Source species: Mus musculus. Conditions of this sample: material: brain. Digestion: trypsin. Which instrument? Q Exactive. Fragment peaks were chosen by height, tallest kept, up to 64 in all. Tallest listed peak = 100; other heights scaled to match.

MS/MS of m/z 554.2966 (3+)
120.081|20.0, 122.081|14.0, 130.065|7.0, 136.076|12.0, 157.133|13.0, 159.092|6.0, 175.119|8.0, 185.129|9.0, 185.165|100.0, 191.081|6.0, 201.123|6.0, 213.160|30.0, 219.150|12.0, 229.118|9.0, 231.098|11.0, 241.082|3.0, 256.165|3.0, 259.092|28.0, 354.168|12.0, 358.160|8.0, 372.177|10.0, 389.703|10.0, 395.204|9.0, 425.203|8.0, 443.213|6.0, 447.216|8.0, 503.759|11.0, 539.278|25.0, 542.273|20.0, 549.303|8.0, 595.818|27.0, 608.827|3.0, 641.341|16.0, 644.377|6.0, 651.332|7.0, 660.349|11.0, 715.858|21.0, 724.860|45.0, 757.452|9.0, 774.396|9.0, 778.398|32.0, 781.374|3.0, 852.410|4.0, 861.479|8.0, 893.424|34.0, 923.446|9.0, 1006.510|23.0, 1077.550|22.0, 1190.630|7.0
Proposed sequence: LVEELALDHVFGYR - 0.99
Formula: C77H117N19O22
Calculated mass: 1659.8621 Da
Protein: Echinoderm microtubule-associated protein-like 6 (Eml6, Q5SQM0)
Position in protein: 1359-1372
Peaks accounted for: 120.08: Imm-F, 136.08: Imm-Y, 157.13: internal-LA-CO, 175.12: y_1+, 185.13: internal-LA, 185.17: a_2+, 201.12: internal-VE-CO, 213.16: b_2+, 229.12: internal-VE, 231.10: internal-EE-CO, 241.08: internal-EE-H2O, 259.09: internal-EE, 354.17: internal-EEL-H2O, 358.16: internal-VEE, 372.18: internal-EEL, 389.70: y_6++, 395.20: y_3+, 443.21: internal-EELA, 447.22: y_7++, 503.76: y_8++, 539.28: y_9++, 542.27: y_4+, 595.82: y_10++, 641.34: y_5+, 651.33: y_11-H2O++, 715.86: y_12-H2O++, 724.86: y_12++, 774.40: y_13++, 778.40: y_6+, 893.42: y_7+, 1006.51: y_8+, 1077.55: y_9+, 1190.63: y_10+